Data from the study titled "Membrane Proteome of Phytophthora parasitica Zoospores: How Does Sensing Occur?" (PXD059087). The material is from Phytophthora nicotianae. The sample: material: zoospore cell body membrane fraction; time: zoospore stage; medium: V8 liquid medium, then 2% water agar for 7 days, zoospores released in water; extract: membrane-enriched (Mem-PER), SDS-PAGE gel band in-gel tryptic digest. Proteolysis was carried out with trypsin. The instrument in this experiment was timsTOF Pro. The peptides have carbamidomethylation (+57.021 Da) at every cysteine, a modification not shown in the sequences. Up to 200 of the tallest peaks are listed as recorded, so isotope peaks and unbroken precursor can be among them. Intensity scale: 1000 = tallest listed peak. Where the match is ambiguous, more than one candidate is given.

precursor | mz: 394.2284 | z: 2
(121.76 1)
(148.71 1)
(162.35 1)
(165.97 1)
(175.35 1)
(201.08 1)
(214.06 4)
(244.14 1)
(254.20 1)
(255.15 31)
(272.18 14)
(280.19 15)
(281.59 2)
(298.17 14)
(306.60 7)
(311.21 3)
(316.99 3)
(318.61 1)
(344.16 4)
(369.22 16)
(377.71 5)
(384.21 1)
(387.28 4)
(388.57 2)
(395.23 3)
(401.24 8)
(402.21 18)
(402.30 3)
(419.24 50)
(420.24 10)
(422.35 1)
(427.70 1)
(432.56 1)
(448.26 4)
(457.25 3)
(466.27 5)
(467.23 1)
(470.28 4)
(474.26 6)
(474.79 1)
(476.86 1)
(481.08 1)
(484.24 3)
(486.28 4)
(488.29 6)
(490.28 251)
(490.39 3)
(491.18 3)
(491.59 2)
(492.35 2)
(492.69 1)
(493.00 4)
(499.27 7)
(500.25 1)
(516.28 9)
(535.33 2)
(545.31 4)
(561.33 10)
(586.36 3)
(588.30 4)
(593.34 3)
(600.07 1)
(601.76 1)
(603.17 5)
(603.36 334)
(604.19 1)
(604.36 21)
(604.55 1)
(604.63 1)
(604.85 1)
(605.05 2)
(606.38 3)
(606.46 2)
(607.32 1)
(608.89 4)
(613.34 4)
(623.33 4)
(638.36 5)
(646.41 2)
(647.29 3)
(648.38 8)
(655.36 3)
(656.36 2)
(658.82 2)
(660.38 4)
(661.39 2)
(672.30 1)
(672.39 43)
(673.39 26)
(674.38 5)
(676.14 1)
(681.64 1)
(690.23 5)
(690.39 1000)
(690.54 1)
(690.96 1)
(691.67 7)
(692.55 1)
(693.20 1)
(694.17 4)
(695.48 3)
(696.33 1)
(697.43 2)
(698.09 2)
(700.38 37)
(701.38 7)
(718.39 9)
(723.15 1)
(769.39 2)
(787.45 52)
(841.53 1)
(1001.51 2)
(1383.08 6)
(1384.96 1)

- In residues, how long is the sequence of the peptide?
  It contains 7 residues.

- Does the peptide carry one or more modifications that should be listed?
  None to report.

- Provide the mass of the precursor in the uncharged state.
  Multiplying (m/z − 1.00728) by 2 gives a neutral mass of 786.442 Da.

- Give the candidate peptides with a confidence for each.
  PSLAFPR (99%)

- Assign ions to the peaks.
  272.18,y2
419.24,y3
490.28,y4
603.36,y5
690.39,y6
298.17,b3
369.22,b4
516.28,b5
613.34,b6
255.15,y2-NH3
402.21,y3-NH3
672.39,y6-H2O
488.29,a5
787.45,precursor
420.24,y3 isotope
604.36,y5 isotope
673.39,y6-H2O isotope

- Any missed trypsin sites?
  None present.

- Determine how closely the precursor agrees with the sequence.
  The theoretical value, m/z 394.2267, yields a relative error of +4.3 ppm.